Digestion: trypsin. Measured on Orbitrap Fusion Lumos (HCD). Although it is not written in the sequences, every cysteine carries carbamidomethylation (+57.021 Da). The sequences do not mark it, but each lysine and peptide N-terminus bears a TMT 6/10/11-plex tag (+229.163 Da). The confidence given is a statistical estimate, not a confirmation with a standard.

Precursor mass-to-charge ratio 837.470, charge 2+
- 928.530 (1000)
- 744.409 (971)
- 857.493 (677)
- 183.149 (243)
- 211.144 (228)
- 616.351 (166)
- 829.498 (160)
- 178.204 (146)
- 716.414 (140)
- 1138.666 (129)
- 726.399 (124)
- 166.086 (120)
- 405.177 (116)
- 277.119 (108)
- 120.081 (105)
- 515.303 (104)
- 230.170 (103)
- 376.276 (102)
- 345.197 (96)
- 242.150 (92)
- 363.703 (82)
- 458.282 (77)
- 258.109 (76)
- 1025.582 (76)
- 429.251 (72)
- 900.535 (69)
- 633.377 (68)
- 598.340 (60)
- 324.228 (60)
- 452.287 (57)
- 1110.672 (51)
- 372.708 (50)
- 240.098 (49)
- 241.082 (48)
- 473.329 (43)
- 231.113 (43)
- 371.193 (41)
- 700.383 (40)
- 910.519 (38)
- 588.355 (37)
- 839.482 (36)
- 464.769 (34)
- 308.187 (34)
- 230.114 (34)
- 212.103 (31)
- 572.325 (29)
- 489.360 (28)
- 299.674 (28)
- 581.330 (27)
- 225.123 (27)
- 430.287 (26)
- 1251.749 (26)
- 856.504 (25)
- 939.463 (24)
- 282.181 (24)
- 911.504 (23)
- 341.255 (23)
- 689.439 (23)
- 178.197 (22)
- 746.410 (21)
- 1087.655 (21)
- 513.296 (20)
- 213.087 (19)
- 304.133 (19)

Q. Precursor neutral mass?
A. Applying (m/z − 1.00728) × 2 yields 1672.925 Da.

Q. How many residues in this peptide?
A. 13 residues long.

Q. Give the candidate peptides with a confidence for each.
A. DLGTQLAPIIQEF (prob. 99%)

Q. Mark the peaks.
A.
mz,ion
928.530,b7+
744.409,b5+
857.493,b6+
183.149,internal-PI-CO
211.144,internal-PI
616.351,b4+
829.498,a6+
716.414,a5+
1138.666,b9+
726.399,b5-H2O+
166.086,y1+
405.177,y3-H2O+
277.119,y2-H2O+
120.081,imm(F)
515.303,b3+
230.170,whole tag
345.197,b1+
242.150,internal-QL
458.282,b2+
258.109,internal-QE
1025.582,b8+
900.535,a7+
598.340,b4-H2O+
324.228,internal-PII
452.287,internal-PIIQ
1110.672,a9+
240.098,internal-QE-H2O
371.193,internal-IQE
910.519,b7-H2O+
588.355,a4+
839.482,b6-H2O+
230.114,internal-TQ
212.103,internal-TQ-H2O
581.330,internal-PIIQE
430.287,a2+
1251.749,b10+
282.181,internal-LAP
911.504,b7-NH3+
746.410,y6+

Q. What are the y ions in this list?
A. y1 and y6.

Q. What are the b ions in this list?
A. b1, b2, b3, b4, b5, b6, b7, b8, b9 and b10.